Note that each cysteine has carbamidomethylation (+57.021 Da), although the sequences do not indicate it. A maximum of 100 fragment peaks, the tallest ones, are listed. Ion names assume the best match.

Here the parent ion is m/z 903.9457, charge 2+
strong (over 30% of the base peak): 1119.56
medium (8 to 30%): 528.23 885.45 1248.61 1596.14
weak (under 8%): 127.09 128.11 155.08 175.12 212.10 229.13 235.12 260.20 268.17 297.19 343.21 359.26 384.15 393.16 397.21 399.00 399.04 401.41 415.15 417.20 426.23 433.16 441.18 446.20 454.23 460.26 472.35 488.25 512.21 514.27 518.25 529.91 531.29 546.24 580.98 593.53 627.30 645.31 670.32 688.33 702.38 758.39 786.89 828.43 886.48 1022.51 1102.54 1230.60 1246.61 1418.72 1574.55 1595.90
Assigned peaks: y1 +R 175.12; y3 +PA 343.21; y5 +GN 514.27; y8 +NTV 828.43; y9 +G 885.45; y10 +H 1022.51; y11 +P 1119.56; y12 +E 1248.61; y14 +GL 1418.72; y15++ +P 758.39; y16++ +G 786.89; b5 446.20; b7 +LE 688.33; y2-NH3 229.13; y11-NH3 1102.54; y12-H2O 1230.60; b7-H2O 670.32; int GP-CO 127.09; int GP 155.08; int NP 212.10; int PH 235.12; int PGL 268.17; int PGLE 397.21
Candidates, best first:
1. AYGPGLEPHGNTVGNPAR - 99%
PTMs: none
Calculated monoisotopic mass: 1805.8809 Da
Precursor error: -2.2 ppm
Intensity explained: 61%
Backbone bonds with an ion: 12 of 17
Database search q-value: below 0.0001
Protein: Filamin (A0A3Q0KB95)
Protein positions: 276-293
Precursor neutral mass: 1805.877 Da
Stretches of unproven order: A1-Y2, N11-V13, G14-N15, P16-A17

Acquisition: Material from Schistosoma mansoni was analysed. Reanalysis of shotgun proteomics data from dissected esophageal fragments of adult Schistosoma mansoni worms, aimed at characterising esophageal gland proteins (such as MEG proteins) as potential vaccine antigens. The original design compared esophageal fragments with the posterior male body as a reference proteome. Recorded for this sample: material: esophageal fragment of adult worm; time: adult, 45 days after mouse infection. Digest: trypsin. The mass spectrometer was Q Exactive HF.